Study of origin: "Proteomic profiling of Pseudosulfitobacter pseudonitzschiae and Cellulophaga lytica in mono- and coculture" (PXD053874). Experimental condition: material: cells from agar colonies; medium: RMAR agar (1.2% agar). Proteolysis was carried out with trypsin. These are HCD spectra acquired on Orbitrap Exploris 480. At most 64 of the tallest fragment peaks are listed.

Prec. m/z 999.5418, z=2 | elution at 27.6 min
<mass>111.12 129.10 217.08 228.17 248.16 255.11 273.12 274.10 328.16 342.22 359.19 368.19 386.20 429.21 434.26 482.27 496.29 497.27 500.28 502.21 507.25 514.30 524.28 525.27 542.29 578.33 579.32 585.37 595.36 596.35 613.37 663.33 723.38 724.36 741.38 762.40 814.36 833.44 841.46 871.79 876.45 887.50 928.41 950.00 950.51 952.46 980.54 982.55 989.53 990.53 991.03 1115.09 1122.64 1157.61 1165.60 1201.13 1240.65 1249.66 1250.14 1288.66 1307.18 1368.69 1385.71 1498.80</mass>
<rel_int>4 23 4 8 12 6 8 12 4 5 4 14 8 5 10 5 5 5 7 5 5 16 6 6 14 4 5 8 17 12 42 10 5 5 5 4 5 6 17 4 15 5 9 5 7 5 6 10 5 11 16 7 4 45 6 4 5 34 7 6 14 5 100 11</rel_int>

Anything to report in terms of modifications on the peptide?
The answer is no.

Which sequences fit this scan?
VKNGTLPMPAINVNDSVTK (prob. 0.99)

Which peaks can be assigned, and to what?
248.16	y2+
434.26	y4+
663.33	y6+
762.40	y7+
876.45	y8+
989.53	y9+
1157.61	y11+
579.32	y11++
1288.66	y12+
1385.71	y13+
1498.80	y14+
950.00	y18++
228.17	b2+
342.22	b3+
500.28	b5+
613.37	b6+
841.46	b8+
1122.64	b11+
129.10	y1-H2O+
1368.69	y13-NH3+
741.38	y14-NH3++
482.27	b5-H2O+
595.36	b6-H2O+
596.35	b6-NH3+
585.37	a6+
990.53	prec-H2O++
991.03	prec-NH3++
255.11	int NGT-H2O
273.12	int NGT
328.16	int NVN
386.20	int NGTL
950.51	y18++ isotope